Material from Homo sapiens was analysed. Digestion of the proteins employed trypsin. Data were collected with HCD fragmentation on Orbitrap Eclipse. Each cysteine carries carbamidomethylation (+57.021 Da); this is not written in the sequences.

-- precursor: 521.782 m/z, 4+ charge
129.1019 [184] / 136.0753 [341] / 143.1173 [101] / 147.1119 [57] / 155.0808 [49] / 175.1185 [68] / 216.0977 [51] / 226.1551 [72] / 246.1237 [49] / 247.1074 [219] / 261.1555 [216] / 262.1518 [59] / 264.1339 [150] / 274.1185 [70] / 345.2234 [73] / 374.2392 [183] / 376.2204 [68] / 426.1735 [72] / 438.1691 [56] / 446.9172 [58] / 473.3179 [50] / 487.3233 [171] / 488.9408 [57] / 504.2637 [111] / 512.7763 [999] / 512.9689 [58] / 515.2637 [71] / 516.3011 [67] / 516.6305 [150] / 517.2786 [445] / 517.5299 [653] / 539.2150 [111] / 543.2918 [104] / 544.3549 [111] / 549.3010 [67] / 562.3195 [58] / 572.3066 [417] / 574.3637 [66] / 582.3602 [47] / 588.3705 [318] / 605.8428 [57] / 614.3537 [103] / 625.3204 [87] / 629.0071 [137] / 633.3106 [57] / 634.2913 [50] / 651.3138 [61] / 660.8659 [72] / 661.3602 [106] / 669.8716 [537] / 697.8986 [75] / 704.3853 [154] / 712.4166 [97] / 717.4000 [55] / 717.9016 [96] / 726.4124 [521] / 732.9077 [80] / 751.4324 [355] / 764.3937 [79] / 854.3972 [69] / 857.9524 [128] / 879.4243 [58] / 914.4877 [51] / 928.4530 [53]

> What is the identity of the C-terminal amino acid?
Arginine, i.e. R.

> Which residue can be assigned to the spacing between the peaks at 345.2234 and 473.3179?
The residue mass of lysine (K) is 128.0950, which matches the gap of 128.0945.

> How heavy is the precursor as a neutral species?
2083.099 Da. Working: subtract the proton mass 1.00728 from the m/z, then multiply by 4.

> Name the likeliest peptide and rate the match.
QAGLSYIRYSQICAKAVR
Certainty: high, 99%

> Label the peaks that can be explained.
136.08	Imm-Y
175.12	y1
345.22	y3
473.32	y4
488.94	y12^3
517.28	precursor-H2O^4
517.53	precursor-H2O^4 M+1
543.29	y13^3
544.35	y5
572.31	y14^3
625.32	b11-H2O^2
629.01	y16^3
704.39	y6
732.91	y12^2
857.95	y14^2
914.49	y15^2

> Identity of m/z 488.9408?
m/z 488.9408 corresponds to y12^3, i.e. the last 12 residues (IRYSQICAKAVR), charge 3+.